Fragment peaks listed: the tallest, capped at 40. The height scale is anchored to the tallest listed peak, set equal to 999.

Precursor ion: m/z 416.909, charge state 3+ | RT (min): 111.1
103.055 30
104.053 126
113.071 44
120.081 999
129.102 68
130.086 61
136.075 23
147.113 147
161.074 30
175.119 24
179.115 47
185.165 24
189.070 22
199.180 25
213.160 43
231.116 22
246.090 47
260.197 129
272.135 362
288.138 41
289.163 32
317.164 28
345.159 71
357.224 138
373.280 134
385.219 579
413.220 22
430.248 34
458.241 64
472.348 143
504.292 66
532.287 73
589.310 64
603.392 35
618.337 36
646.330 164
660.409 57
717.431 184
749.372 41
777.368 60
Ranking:
  RDIFGGMVLLK	almost certain
Modifications: none | Formula: C57H97N15O14S | Monoisotopic mass: 1247.7060 Da | Share of listed intensity explained: 91% | Cleavages seen: 9 of 10 | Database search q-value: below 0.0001 | Organism: Mus musculus | Neutral mass: 1247.705 Da | Residues the ladder does not order: R1-D2
Labelled peaks: imm. M 104.053 | imm. F 120.081 | y1-H2O 129.102 | y1-NH3 130.086 | y1 147.113 | GM-CO internal 161.074 | VL-CO internal 185.165 | GM internal 189.070 | VL internal 213.160 | MV internal 231.116 | GGM internal 246.090 | y2 260.197 | b2 272.135 | GMV internal 288.138 | GGMV internal 345.159 | a3 357.224 | y3 373.280 | b3 385.219 | y4 472.348 | a4 504.292 | b4 532.287 | b5 589.310 | y5 603.392 | a6 618.337 | b6 646.330 | y6 660.409 | y7 717.431 | a7 749.372 | b7 777.368

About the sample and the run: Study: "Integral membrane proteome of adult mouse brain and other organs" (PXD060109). The origin of the sample is Mus musculus. Sample details: genotype: wild type; material: intestine; extract: integral membrane fraction (carbonate-extracted); time: adult. Cleaved with trypsin.